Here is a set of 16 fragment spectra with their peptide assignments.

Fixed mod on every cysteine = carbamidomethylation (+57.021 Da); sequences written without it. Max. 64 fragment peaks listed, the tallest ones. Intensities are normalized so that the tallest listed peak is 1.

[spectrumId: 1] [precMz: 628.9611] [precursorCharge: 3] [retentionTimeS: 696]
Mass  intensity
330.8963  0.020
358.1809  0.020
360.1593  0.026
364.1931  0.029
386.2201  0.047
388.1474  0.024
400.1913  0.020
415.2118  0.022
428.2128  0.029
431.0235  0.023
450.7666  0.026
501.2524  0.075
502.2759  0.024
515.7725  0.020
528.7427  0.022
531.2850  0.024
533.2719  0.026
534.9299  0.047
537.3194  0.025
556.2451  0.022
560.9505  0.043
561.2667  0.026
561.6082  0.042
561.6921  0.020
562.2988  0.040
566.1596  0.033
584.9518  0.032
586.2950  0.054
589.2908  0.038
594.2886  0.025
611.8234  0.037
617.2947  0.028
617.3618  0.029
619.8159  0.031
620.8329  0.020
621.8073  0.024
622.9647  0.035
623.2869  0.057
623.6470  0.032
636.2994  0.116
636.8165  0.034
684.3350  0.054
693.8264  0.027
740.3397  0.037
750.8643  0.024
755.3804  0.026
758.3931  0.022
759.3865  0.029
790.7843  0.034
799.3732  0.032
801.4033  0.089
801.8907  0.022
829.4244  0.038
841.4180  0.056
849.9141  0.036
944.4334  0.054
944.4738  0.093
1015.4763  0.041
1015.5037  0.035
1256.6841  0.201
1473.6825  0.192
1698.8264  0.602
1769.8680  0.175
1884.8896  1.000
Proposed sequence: DAPKSDNAAADAEKDGGPR
How sure: 0.99
PTMs: none; Backbone bonds with an ion: 13 of 18; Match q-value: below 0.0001
Annotated peaks: 386.2201: y4, 400.1913: b8²⁺, 415.2118: y8²⁺, 501.2524: y5, 528.7427: b11²⁺, 622.9647: p-H2O³⁺, 623.2869: p-NH3³⁺, 636.2994: y13²⁺, 693.8264: y14²⁺, 758.3931: y7, 799.3732: b8, 801.4033: y16²⁺, 829.4244: y8, 841.4180: y17-NH3²⁺, 849.9141: y17²⁺, 944.4334: y9, 1015.4763: y10, 1473.6825: y15, 1698.8264: y17, 1769.8680: y18, 1884.8896: p

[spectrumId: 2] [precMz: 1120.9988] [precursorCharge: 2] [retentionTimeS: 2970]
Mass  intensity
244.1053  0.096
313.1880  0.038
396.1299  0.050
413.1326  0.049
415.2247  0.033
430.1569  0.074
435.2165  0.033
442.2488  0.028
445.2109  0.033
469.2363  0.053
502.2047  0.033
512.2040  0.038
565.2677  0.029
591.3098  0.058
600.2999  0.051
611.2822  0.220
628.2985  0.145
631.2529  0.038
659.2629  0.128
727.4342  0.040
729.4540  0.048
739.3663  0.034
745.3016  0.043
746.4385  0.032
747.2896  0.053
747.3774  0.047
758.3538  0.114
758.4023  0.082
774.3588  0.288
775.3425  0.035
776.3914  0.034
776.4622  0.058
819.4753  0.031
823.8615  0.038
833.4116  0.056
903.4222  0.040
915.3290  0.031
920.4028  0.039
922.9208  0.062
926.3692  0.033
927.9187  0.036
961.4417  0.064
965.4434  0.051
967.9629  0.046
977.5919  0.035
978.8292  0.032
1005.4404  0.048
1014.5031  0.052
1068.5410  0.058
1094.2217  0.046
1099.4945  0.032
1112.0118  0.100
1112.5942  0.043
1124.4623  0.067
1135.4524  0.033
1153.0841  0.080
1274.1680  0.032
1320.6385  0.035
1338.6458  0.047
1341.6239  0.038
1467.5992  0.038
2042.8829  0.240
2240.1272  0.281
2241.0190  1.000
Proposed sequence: VVNEGEFGEYITEYDASYR
How sure: 0.90
PTMs: none; Backbone bonds with an ion: 7 of 18; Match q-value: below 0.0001
Annotated peaks: 313.1880: b3, 600.2999: a6, 611.2822: y5, 628.2985: b6, 758.3538: b7-NH3, 774.3588: y6, 961.4417: b9, 1099.4945: y9-H2O, 1112.0118: p-H2O²⁺, 1320.6385: b12-H2O, 1338.6458: b12, 2042.8829: y17, 2241.0190: p

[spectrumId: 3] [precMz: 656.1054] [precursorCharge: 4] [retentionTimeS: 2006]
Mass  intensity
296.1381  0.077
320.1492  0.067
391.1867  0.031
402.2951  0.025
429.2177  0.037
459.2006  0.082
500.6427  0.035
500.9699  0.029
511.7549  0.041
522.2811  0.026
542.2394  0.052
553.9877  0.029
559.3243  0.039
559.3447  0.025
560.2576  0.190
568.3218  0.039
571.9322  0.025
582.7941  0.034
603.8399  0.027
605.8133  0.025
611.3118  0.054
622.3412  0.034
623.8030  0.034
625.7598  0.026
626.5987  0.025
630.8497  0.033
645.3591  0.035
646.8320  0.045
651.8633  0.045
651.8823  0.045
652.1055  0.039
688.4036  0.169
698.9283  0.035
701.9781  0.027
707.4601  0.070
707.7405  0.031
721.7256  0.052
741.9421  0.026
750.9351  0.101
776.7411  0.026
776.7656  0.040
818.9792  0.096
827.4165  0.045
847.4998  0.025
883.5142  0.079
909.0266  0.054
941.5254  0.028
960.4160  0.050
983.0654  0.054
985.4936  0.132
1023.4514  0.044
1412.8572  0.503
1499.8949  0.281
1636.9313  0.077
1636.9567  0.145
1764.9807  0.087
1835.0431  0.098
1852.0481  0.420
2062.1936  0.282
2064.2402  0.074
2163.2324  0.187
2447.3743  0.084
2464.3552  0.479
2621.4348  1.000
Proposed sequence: TGHYTPISAGHSPLKRPLQEYIR
How sure: 0.90
PTMs: none; Backbone bonds with an ion: 11 of 22; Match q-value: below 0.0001
Annotated peaks: 296.1381: b3, 320.1492: b6-H2O²⁺, 429.2177: b8²⁺, 459.2006: b4, 500.6427: y12³⁺, 542.2394: b5-H2O, 560.2576: b5, 630.8497: y22⁴⁺, 651.8633: p-NH3⁴⁺, 741.9421: y12-NH3²⁺, 818.9792: y13²⁺, 847.4998: y14²⁺, 983.0654: y17²⁺, 985.4936: b10, 1412.8572: y11, 1499.8949: y12, 1636.9313: y13, 1764.9807: y15, 1835.0431: y16-NH3, 1852.0481: y16, 2062.1936: y18, 2163.2324: y19, 2621.4348: p

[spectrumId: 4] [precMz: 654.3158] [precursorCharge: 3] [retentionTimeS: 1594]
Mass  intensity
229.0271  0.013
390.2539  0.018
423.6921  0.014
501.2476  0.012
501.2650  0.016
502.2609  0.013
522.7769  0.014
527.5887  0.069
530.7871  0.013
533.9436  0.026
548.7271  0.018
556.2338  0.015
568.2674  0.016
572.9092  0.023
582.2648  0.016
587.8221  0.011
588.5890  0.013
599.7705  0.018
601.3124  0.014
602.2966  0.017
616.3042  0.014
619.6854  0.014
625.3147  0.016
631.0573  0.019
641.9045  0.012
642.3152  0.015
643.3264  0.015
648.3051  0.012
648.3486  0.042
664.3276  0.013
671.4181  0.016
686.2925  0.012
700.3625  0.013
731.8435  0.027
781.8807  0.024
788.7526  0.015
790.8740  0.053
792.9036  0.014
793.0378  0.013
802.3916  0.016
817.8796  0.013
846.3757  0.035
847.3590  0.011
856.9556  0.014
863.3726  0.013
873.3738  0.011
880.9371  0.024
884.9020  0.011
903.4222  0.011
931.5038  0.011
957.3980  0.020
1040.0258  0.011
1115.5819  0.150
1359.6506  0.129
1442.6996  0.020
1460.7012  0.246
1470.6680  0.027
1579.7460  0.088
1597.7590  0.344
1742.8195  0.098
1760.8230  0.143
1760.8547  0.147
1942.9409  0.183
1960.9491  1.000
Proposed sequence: SLYHTEDAPQEMVERR
How sure: 0.90
PTMs: none; Backbone bonds with an ion: 6 of 15; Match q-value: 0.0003
Annotated peaks: 423.6921: b7²⁺, 501.2476: b4, 522.7769: y8²⁺, 602.2966: b5, 790.8740: y13-NH3²⁺, 802.3916: y6-NH3, 846.3757: b7, 1115.5819: y9, 1359.6506: y11, 1442.6996: y12-H2O, 1460.7012: y12, 1579.7460: y13-H2O, 1597.7590: y13, 1742.8195: y14-H2O, 1760.8230: y14, 1960.9491: p

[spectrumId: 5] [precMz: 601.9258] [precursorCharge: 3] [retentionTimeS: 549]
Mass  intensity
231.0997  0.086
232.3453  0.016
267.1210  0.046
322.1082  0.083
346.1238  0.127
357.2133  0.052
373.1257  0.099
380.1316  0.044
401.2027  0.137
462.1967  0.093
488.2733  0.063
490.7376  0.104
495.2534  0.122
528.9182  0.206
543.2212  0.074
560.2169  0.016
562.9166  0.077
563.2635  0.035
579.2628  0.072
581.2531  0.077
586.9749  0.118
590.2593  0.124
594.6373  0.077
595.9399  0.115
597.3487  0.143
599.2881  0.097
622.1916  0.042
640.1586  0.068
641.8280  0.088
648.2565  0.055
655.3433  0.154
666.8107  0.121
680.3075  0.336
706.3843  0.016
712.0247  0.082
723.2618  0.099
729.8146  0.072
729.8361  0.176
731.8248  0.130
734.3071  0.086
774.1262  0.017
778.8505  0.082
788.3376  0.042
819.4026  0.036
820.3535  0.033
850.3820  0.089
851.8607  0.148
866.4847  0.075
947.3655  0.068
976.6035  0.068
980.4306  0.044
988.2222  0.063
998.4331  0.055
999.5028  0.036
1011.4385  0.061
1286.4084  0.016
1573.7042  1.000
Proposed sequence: TEDVDSCQYKDKCR
How sure: 0.90
PTMs: only the fixed ones; Backbone bonds with an ion: 5 of 13; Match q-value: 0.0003
Annotated peaks: 231.0997: b2, 346.1238: b3, 490.7376: y7-NH3²⁺, 560.2169: b5, 579.2628: y8²⁺, 729.8361: y11²⁺, 851.8607: y13²⁺, 1573.7042: y12

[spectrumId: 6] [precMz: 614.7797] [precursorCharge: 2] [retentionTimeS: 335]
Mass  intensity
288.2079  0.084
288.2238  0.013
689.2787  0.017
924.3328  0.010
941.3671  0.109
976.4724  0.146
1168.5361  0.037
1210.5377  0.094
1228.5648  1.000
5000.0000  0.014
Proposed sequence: HDCRQEDLR
How sure: 0.90
PTMs: only the fixed ones; Backbone bonds with an ion: 2 of 8; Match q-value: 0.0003
Annotated peaks: 288.2079: y2, 924.3328: b7-NH3, 941.3671: b7, 976.4724: y7

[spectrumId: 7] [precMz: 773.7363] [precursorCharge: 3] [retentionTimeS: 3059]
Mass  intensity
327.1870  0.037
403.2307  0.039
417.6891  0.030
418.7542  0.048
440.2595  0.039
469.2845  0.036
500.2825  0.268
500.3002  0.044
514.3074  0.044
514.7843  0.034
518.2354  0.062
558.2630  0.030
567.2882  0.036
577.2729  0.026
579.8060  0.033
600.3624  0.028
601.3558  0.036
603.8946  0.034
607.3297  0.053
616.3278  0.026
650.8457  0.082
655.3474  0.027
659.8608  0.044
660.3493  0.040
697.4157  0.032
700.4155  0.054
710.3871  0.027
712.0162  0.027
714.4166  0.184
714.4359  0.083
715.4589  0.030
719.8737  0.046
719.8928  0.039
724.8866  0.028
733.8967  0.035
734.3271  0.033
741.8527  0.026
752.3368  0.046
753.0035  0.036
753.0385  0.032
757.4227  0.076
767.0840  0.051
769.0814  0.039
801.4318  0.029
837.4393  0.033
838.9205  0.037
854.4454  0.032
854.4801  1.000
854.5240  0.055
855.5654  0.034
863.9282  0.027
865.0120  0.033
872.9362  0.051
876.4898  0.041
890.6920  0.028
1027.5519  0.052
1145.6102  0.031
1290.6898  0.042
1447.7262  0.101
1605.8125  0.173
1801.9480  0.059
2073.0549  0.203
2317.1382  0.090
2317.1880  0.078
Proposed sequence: NKLTGSIPESFGSFPGTVPDLR
How sure: 0.90
PTMs: none; Backbone bonds with an ion: 10 of 21; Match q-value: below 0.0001
Annotated peaks: 403.2307: y3, 440.2595: b4-NH3, 500.2825: y4, 514.3074: b5, 607.3297: b12-H2O²⁺, 616.3278: b12²⁺, 650.8457: b13-H2O²⁺, 700.4155: y6, 714.4166: b7, 757.4227: y7, 837.4393: y8-NH3, 854.4801: y8, 1027.5519: b10, 1145.6102: y11, 1447.7262: b14-H2O, 1605.8125: y15, 1801.9480: b18-H2O

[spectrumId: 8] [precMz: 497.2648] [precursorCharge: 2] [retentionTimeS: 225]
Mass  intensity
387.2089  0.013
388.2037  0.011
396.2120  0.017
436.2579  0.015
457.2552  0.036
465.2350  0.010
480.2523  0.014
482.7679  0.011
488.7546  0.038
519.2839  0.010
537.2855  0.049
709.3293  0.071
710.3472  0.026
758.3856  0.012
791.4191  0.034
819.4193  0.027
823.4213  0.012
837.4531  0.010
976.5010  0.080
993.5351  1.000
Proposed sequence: KRGDQSFR
How sure: 0.90
PTMs: none; Backbone bonds with an ion: 3 of 7; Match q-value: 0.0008
Annotated peaks: 457.2552: b4, 488.7546: p-NH3²⁺, 537.2855: y4, 709.3293: y6, 791.4191: a7, 819.4193: b7

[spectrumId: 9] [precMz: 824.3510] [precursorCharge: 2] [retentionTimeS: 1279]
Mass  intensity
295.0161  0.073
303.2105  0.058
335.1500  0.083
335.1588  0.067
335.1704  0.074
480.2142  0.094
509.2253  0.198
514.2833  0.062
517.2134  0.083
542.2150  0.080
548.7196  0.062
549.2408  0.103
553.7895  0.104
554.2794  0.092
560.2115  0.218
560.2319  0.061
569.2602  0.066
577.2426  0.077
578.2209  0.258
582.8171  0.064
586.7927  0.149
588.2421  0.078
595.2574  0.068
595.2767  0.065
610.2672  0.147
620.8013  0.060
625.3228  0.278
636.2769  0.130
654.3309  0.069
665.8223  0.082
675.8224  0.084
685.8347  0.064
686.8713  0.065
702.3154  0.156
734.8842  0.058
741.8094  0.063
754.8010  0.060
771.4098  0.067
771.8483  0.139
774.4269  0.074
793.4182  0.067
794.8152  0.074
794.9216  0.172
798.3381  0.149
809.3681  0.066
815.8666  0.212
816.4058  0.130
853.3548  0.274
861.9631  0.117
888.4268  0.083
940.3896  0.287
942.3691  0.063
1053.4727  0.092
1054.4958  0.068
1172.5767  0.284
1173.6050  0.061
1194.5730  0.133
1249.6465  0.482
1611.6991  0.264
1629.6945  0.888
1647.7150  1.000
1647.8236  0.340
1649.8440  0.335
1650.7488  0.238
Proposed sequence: QSYTDLSNETSSCR
How sure: 0.90
PTMs: only the fixed ones; Backbone bonds with an ion: 6 of 13; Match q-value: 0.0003
Annotated peaks: 335.1500: y2, 480.2142: b4, 610.2672: y5, 853.3548: y7, 940.3896: y8, 1053.4727: y9, 1647.7150: p

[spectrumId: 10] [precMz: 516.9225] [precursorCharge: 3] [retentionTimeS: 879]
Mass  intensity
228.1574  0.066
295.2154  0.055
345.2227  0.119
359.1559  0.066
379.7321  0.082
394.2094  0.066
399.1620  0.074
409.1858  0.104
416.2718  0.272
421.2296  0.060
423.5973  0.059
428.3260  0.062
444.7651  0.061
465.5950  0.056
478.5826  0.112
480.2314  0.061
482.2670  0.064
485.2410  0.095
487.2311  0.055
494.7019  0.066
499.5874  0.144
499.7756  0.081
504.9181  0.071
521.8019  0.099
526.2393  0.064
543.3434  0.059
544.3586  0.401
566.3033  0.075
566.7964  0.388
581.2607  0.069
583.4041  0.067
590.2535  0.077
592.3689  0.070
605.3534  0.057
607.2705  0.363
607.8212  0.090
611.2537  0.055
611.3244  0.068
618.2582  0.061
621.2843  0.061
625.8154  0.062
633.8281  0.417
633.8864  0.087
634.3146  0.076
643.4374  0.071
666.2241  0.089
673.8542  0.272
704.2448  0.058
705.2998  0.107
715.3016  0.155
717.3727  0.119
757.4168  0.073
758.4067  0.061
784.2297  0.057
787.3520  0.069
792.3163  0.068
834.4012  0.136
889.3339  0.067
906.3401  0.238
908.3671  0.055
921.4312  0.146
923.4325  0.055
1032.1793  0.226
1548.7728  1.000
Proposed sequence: DSSKDEEDVKAIGR
How sure: 0.90
PTMs: none; Backbone bonds with an ion: 7 of 13; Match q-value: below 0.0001
Annotated peaks: 345.2227: y3, 379.7321: y7²⁺, 416.2718: y4, 478.5826: y13³⁺, 494.7019: b9-NH3²⁺, 499.7756: y9-H2O²⁺, 544.3586: y5, 643.4374: y6, 673.8542: y12²⁺, 717.3727: y13²⁺, 906.3401: b8

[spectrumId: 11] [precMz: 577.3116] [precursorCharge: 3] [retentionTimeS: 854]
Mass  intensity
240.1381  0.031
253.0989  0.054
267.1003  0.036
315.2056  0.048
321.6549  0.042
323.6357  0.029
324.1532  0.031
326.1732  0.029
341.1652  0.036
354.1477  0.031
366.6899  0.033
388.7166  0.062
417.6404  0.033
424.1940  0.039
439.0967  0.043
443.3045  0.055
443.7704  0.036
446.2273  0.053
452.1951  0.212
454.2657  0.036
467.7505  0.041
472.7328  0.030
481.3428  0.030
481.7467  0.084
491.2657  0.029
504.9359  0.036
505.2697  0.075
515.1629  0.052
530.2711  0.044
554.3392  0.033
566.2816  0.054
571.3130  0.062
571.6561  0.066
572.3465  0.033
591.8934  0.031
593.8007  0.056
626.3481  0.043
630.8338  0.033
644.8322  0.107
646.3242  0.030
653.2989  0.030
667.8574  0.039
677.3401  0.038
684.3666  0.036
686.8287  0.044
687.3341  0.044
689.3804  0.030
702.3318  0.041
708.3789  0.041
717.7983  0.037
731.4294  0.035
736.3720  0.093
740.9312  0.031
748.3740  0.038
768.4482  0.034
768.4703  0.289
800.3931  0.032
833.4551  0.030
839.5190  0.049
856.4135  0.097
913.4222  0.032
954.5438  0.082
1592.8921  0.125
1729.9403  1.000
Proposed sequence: HDAQPKVDAPVEKPAK
How sure: 0.99
PTMs: none; Backbone bonds with an ion: 11 of 15; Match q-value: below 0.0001
Annotated peaks: 253.0989: b2, 315.2056: y3, 326.1732: int PVE, 388.7166: b7²⁺, 443.3045: y4, 446.2273: b8²⁺, 452.1951: b4, 472.7328: b9-H2O²⁺, 481.7467: b9²⁺, 530.2711: b10²⁺, 554.3392: y5-H2O, 571.3130: p-H2O³⁺, 571.6561: p-NH3³⁺, 572.3465: y5, 677.3401: b6, 708.3789: b13²⁺, 768.4703: y7, 839.5190: y8, 954.5438: y9, 1592.8921: y15, 1729.9403: p

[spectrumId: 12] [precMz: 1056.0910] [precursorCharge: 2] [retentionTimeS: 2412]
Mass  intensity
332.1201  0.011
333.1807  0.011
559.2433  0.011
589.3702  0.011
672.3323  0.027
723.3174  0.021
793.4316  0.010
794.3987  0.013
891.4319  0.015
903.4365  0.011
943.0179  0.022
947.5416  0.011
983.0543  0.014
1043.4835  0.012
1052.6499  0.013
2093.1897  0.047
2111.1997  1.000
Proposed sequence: IINSDEIQSVVNPIKKDAK
How sure: 0.90
PTMs: none; Backbone bonds with an ion: 6 of 18; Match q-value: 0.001
Annotated peaks: 333.1807: y3, 589.3702: y5, 672.3323: b6, 943.0179: y17²⁺, 947.5416: b17²⁺, 983.0543: b18²⁺, 2111.1997: p

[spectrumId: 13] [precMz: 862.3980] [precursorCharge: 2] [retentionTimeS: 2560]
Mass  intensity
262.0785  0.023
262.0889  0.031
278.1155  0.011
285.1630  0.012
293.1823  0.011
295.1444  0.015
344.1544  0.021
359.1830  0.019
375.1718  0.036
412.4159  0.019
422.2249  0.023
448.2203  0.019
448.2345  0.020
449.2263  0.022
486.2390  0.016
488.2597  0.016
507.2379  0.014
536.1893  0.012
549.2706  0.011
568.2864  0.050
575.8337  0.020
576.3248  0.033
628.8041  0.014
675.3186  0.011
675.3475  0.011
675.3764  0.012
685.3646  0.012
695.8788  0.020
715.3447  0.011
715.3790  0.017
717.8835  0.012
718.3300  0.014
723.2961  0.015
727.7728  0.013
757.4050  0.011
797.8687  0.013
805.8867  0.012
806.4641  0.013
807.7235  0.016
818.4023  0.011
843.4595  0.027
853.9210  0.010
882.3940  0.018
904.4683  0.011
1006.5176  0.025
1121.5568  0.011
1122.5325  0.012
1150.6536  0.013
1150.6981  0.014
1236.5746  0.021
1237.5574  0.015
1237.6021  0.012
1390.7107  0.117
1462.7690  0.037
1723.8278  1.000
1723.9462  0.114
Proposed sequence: TCILDDYKFYETR
How sure: 0.90
PTMs: only the fixed ones; Backbone bonds with an ion: 8 of 12; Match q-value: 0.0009
Annotated peaks: 262.0889: b2, 375.1718: b3, 422.2249: y6²⁺, 488.2597: b4, 568.2864: y4, 675.3186: y10²⁺, 715.3447: y5, 843.4595: y6, 1006.5176: y7, 1121.5568: y8, 1236.5746: y9, 1723.8278: p

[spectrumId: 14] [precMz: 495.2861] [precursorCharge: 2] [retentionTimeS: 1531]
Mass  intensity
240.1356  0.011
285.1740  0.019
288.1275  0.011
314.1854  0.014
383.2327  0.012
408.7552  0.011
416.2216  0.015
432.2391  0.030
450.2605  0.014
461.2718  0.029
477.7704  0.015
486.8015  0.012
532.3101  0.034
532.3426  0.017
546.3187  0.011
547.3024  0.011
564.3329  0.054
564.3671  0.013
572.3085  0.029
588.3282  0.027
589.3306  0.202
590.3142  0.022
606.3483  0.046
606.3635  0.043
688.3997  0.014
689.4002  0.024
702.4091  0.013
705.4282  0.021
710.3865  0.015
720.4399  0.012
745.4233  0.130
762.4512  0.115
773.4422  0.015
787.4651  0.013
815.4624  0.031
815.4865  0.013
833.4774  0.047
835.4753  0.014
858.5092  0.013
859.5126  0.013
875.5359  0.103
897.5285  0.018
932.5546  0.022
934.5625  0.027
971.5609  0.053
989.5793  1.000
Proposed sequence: GGLGVGAFRR
How sure: 0.99
PTMs: none; Backbone bonds with an ion: 6 of 9; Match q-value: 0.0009
Annotated peaks: 432.2391: int GAFR, 461.2718: y3-NH3, 532.3101: y4-NH3, 589.3306: y5-NH3, 606.3483: y5, 688.3997: y6-NH3, 705.4282: y6, 745.4233: y7-NH3, 762.4512: y7, 787.4651: a9, 815.4624: b9, 858.5092: y8-NH3, 859.5126: y8-NH3 M+1, 875.5359: y8, 932.5546: y9, 989.5793: p

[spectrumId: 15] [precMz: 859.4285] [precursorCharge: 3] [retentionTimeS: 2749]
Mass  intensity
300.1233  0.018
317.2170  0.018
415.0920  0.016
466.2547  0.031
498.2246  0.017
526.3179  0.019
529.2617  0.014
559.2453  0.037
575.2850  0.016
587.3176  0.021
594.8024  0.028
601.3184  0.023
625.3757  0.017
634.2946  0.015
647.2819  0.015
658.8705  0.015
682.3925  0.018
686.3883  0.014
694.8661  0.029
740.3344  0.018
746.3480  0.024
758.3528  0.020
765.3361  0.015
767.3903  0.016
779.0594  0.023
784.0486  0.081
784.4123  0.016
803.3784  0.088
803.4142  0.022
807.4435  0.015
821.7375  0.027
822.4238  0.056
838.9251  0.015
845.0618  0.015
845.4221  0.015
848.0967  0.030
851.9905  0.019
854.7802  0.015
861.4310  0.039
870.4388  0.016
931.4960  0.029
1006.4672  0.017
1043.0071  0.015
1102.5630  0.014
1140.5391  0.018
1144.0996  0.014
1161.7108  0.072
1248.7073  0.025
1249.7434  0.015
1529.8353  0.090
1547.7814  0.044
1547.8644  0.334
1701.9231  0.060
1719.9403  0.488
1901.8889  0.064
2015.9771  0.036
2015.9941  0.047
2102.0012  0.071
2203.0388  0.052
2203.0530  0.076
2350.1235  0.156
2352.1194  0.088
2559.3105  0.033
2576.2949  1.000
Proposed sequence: ILFTSICHTDLSAWKGENEAQR
How sure: 0.90
PTMs: only the fixed ones; Backbone bonds with an ion: 9 of 21; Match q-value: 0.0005
Annotated peaks: 594.8024: y10²⁺, 694.8661: b12²⁺, 746.3480: y6, 784.0486: y20³⁺, 803.3784: y7, 821.7375: y21³⁺, 1043.0071: y18-NH3²⁺, 1901.8889: y16, 2102.0012: y18, 2203.0388: y19, 2203.0530: b19, 2350.1235: y20, 2576.2949: p

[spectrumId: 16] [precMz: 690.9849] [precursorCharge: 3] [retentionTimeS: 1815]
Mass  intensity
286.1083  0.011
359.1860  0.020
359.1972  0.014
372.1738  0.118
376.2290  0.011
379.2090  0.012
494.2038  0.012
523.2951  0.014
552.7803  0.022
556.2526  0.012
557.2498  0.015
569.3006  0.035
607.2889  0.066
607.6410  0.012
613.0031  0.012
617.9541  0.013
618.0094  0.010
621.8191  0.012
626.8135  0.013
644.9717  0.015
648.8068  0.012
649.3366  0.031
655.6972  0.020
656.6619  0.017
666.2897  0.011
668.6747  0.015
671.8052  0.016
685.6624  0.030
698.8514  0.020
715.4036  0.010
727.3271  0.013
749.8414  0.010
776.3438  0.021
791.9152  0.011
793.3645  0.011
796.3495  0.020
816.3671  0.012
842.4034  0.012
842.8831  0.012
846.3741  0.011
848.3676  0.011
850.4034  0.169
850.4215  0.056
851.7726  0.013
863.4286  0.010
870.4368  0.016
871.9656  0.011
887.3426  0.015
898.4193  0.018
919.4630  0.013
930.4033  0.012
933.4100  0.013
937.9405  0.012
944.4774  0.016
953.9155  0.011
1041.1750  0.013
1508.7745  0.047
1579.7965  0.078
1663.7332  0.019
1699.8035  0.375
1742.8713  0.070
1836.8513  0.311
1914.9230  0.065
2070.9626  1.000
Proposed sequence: AYHPSCVDRDEAFFQTK
How sure: 0.90
PTMs: only the fixed ones; Backbone bonds with an ion: 7 of 16; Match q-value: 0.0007
Annotated peaks: 359.1972: y3-NH3, 372.1738: b3, 376.2290: y3, 523.2951: y4, 556.2526: b5, 749.8414: y12-NH3²⁺, 793.3645: y13-NH3²⁺, 848.3676: b14²⁺, 850.4034: y14²⁺, 870.4368: y7, 930.4033: b8, 953.9155: b16-H2O²⁺, 1699.8035: y14, 1836.8513: y15, 2070.9626: p

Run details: This sample is of Arabidopsis thaliana origin. Conditions of this sample: material: seedlings; time: 10 days; extract: anti-GFP immunoprecipitation. Protein cleavage by trypsin. Instrument and fragmentation method: timsTOF Pro, CID.